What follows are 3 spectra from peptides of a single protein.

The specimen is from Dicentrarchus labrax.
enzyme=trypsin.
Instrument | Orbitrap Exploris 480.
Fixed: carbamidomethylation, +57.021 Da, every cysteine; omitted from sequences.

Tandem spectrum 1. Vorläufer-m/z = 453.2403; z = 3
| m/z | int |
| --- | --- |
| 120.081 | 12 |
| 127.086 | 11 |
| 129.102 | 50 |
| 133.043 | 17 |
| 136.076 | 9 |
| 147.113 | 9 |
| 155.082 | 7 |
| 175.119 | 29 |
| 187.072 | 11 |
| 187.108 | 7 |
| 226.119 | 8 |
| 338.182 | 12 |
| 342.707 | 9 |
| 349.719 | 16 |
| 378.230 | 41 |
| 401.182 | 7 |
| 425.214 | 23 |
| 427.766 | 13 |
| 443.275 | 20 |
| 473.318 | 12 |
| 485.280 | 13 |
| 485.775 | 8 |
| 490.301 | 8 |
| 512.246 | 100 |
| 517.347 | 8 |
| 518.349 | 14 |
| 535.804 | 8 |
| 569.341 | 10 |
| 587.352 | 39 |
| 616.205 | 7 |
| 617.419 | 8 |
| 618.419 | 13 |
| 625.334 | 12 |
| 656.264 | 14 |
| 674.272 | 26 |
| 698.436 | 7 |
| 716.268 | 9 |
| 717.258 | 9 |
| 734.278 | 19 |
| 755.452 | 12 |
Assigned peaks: 175.119 [y1], 473.318 [y4], 698.436 [y6], 349.719 [y6 2+], 755.452 [y7], 378.230 [y7 2+], 427.766 [y8 2+], 485.280 [y9 2+], 535.804 [y10 2+], 187.072 [b2]
Peptide call: EGTTDVGPQGKLR
Estimated confidence: 0.99
Alternatives: -
Probably co-isolated: CNDKDTLSSYR, 3+, precursor 453.54. Ions: 338.182 [y2], 425.214 [y3], 512.246 [y4], 625.334 [y5], 734.278 [b6]

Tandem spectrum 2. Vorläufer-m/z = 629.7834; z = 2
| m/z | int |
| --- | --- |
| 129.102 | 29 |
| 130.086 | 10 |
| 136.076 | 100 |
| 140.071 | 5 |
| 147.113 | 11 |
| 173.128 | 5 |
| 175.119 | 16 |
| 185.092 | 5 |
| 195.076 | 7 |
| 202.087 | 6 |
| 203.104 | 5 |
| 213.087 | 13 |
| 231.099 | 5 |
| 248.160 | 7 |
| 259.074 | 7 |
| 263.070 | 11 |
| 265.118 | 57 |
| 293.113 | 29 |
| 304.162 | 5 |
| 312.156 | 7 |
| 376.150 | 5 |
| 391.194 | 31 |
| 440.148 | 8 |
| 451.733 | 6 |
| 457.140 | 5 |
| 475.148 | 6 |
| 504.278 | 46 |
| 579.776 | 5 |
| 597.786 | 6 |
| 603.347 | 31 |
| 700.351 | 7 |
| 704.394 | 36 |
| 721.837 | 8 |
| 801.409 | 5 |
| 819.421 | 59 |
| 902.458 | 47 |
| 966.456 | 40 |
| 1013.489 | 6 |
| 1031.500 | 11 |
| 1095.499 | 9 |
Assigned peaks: 175.119 [y1], 304.162 [y2], 391.194 [y3], 504.278 [y4], 603.347 [y5], 704.394 [y6], 819.421 [y7], 966.456 [y8], 1095.499 [y9], 293.113 [b2], 440.148 [b3], 801.409 [y7-H2O], 902.458 [y8-CH4SO], 1031.500 [y9-CH4SO], 376.150 [b3-CH4SO], 265.118 [a2], 597.786 [precursor-CH4SO 2+], 263.070 [int M(+15.99)D], 136.076 [imm. Y]
Peptide call: YEM(+15.99)DTVLSER
Estimated confidence: 0.99
Alternatives: -

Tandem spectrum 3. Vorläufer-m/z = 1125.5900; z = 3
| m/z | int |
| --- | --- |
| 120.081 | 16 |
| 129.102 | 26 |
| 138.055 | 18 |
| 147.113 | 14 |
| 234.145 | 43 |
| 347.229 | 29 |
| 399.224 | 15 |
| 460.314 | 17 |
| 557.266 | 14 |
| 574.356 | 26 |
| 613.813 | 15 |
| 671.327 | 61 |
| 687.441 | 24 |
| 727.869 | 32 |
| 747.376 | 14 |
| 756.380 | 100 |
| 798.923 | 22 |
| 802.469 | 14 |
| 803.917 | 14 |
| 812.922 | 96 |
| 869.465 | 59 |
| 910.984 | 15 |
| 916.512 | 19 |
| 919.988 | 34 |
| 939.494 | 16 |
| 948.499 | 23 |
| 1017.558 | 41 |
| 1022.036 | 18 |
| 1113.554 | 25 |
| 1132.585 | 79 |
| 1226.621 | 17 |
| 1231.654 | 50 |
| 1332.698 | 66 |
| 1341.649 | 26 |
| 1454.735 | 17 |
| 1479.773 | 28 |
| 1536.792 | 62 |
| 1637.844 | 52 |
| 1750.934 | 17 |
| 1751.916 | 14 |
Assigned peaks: 147.113 [y1], 234.145 [y2], 347.229 [y3], 460.314 [y4], 574.356 [y5], 687.441 [y6], 802.469 [y7], 916.512 [y8], 1017.558 [y9], 1132.585 [y10], 1231.654 [y11], 1332.698 [y12], 1479.773 [y13], 1536.792 [y14], 1637.844 [y15], 1750.934 [y16], 1226.621 [b11], 613.813 [b11 2+], 1341.649 [b12], 671.327 [b12 2+], 1454.735 [b13], 727.869 [b13 2+], 756.380 [b14 2+], 812.922 [b15 2+], 869.465 [b16 2+], 919.988 [b17 2+], 948.499 [b18 2+], 1022.036 [b19 2+], 129.102 [y1-H2O], 747.376 [b14-H2O 2+], 803.917 [b15-H2O 2+], 910.984 [b17-H2O 2+], 939.494 [b18-H2O 2+], 399.224 [int LDIG], 120.081 [imm. F]
Peptide call: DKKHDATMSVLDIGLLTGFTVDTNDLNLLSK
Estimated confidence: 0.99
Alternatives: -

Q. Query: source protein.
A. NTR domain-containing protein (A0A8C4F0G1).

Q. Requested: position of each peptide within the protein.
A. DKKHDATMSVLDIGLLTGFTVDTNDLNLLSK (192-222), YEMDTVLSER (231-240), EGTTDVGPQGKLR (373-385).

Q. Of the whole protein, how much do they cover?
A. 54 of 425 amino acid residues (13%).